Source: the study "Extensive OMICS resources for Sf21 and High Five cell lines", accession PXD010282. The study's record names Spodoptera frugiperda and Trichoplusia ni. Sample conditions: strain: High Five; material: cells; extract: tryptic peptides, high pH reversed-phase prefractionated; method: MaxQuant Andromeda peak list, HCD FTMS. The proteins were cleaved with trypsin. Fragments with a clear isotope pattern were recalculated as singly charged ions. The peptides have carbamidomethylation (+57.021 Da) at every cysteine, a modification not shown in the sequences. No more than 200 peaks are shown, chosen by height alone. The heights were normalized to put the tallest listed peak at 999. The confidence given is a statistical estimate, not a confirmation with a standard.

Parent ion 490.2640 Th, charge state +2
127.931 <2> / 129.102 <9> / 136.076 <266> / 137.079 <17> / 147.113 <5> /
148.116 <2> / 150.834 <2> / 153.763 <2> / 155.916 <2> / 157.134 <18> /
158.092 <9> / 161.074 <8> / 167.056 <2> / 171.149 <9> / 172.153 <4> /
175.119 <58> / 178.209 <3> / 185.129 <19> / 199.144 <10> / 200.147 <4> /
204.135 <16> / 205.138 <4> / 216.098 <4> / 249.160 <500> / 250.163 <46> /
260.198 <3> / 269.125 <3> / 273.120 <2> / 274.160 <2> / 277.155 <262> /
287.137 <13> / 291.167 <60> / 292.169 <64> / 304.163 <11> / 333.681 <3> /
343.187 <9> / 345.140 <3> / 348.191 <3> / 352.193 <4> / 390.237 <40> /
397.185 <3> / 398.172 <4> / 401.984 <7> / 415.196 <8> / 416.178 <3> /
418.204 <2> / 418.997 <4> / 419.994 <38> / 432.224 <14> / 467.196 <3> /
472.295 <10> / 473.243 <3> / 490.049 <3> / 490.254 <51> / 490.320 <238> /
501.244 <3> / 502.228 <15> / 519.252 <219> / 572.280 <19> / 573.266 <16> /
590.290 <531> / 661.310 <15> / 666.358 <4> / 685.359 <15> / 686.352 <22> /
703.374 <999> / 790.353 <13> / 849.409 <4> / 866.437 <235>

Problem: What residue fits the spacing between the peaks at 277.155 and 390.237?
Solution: Subtraction gives 113.082, which matches the residue mass of leucine or isoleucine (L/I) (113.084).

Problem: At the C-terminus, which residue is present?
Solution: Arginine, symbol R.

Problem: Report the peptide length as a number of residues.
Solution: The peptide is 8 residues long.

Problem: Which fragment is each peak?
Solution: y1+ 175.12, y2+ 304.16, y3+ 432.22, y4+ 519.25, y5+ 590.29, y6+ 703.37, y6++ 352.19, y7+ 866.44, b2+ 277.16, b3+ 390.24, y1-NH3+ 158.09, y2-NH3+ 287.14, y3-NH3+ 415.20, y4-H2O+ 501.24, y4-NH3+ 502.23, y5-H2O+ 572.28, y5-NH3+ 573.27, y6-H2O+ 685.36, y6-NH3+ 686.35, y6-H2O++ 343.19, y7-NH3+ 849.41, a2+ 249.16, internal LA-CO 157.13, internal LA 185.13, internal SQ 216.10, internal SQE 345.14, internal YLA 348.19, internal ASQE 416.18, Imm-Y 136.08, Imm-Y 13C 137.08, a2+ 13C 250.16

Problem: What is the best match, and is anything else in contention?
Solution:
1) LYLASQER, 0.99

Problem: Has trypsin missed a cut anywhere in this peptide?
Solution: Missed cleavages: none.

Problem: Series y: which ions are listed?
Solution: y1, y2, y3, y4, y5, y6 and y7.

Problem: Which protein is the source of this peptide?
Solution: Dynein heavy chain, cytoplasmic (LOC118274050, A0A9R0EEP0, Spodoptera frugiperda), residues 2785 to 2792; it is shared, with other genes numbering 2.

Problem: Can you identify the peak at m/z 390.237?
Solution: The peak at m/z 390.237 is b3+: the first 3 residues (LYL), charge 1+.